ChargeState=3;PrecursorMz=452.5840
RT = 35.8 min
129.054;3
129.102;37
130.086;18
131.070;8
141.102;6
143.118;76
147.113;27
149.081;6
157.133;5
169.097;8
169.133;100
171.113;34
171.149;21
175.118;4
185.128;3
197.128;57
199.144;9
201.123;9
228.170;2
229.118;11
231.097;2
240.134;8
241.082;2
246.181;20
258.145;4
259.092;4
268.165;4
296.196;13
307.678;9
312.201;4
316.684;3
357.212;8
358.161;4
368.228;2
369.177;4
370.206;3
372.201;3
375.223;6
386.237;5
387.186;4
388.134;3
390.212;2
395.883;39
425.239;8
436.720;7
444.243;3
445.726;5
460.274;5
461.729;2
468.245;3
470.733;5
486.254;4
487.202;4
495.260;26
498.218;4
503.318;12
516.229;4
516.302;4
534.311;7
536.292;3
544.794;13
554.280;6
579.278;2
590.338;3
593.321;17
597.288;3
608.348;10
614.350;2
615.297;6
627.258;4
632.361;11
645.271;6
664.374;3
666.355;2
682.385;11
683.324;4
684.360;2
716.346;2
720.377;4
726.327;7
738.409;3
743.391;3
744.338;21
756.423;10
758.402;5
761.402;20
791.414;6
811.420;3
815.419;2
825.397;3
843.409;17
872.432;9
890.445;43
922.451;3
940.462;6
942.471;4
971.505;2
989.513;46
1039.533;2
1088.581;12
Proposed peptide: VAPVVEEEKEVK (high)
Explained intensity: 78%; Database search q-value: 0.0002; Protein match: Biotin carboxyl carrier protein of acetyl-CoA carboxylase (AXG93_3932s1090, A0A176VKB0); Taxon: Marchantia polymorpha; Precursor neutral mass: 1354.730 Da; Peptide ends: one end was not made by the enzyme; Residues whose order the peaks leave open: V1-A2
Fragment ions:
129.10	y1-H2O+
130.09	y1-NH3+
141.10	internal AP-CO
143.12	a2+
147.11	y1+
169.10	internal AP
169.13	internal PV-CO
171.11	b2+
171.15	internal VV-CO
197.13	internal PV
199.14	internal VV
201.12	internal VE-CO
228.17	y2-H2O+
229.12	internal VE
231.10	internal EE-CO
240.13	internal EK-H2O
241.08	internal EE-H2O
246.18	y2+
258.15	internal EK
259.09	internal EE
268.17	b3+
296.20	internal PVV
307.68	y5-H2O++
316.68	y5++
357.21	y3-H2O+
358.16	internal VEE
369.18	internal EEK-H2O
372.20	y6-H2O++
375.22	y3+
387.19	internal EEK
388.13	internal EEE
395.88	y10+++
425.24	internal PVVE
436.72	y7-H2O++
445.73	y7++
486.25	y8-H2O++
487.20	internal VEEE
495.26	y8++
503.32	y4+
516.23	internal EEEK
544.79	y9++
554.28	internal PVVEE
593.32	y10++
614.35	y5-H2O+
632.36	y5+
683.32	internal PVVEEE
743.39	y6-H2O+
761.40	y6+
872.43	y7-H2O+
890.45	y7+
971.51	y8-H2O+
989.51	y8+
1088.58	y9+

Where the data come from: Species of origin: Marchantia polymorpha. The digestion used trypsin. MS instrument: Orbitrap Exploris 480 | fragmentation: HCD.